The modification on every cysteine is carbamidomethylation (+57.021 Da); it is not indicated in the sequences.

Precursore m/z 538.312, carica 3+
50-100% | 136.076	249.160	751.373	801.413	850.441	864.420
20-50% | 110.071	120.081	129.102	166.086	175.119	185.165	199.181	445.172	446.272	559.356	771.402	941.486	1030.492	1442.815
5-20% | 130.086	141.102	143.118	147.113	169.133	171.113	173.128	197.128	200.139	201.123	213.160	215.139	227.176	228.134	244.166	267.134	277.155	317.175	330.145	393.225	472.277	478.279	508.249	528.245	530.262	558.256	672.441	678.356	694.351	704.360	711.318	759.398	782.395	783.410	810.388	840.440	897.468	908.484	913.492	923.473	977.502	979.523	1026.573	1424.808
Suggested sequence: AVMRPVEGTILTVAR
Probability: 99%
PTMs: none
Chemical formula: C70H125N21O20S
Calculated monoisotopic mass: 1611.9130 Da
Residues whose order the peaks leave open: A1-V2, M3-E7, T12-A14
Identified fragments: 143.118 a2; 171.113 b2; 175.119 y1; 446.272 y4; 559.356 y5; 672.441 y6; 783.410 b7; 840.440 b8; 913.492 a9; 923.473 b9-H2O; 941.486 b9; 1424.808 y13-H2O; 1442.815 y13

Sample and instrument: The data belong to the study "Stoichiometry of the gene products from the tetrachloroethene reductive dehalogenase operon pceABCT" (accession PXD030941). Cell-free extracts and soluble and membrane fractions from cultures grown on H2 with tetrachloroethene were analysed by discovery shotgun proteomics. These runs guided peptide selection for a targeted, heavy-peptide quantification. Proteins were cut into peptides with trypsin. Mass spectrometer: Orbitrap Exploris 480.